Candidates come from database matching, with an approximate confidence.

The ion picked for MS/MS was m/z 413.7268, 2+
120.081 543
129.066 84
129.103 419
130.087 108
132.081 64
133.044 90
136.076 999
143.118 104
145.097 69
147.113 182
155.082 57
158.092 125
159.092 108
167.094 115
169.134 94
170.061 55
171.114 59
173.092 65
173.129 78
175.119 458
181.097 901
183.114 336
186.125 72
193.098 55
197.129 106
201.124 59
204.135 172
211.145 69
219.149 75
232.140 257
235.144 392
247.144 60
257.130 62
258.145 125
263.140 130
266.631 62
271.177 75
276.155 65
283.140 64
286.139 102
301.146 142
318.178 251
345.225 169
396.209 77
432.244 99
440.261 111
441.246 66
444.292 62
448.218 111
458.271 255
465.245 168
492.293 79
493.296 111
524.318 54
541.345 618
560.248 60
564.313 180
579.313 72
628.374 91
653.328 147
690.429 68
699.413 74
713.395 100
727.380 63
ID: VYVFNGK
Probability correct: 99%
Next best: none in contention
Monoisotopic mass: 825.4385 Da
Matched intensity: 38%
Bonds covered: 6 of 6
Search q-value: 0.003
Measured neutral mass: 825.439 Da
Peak identities: 120.081 (imm F), 129.103 (y1-H2O), 130.087 (y1-NH3), 136.076 (imm Y), 147.113 (y1), 186.125 (y2-H2O), 204.135 (y2), 235.144 (a2), 263.140 (b2), 301.146 (y3-NH3), 318.178 (y3), 448.218 (y4-NH3), 465.245 (y4), 564.313 (y5), 727.380 (y6)

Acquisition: Proteolysis was carried out with trypsin. Measured on Q Exactive HF (HCD).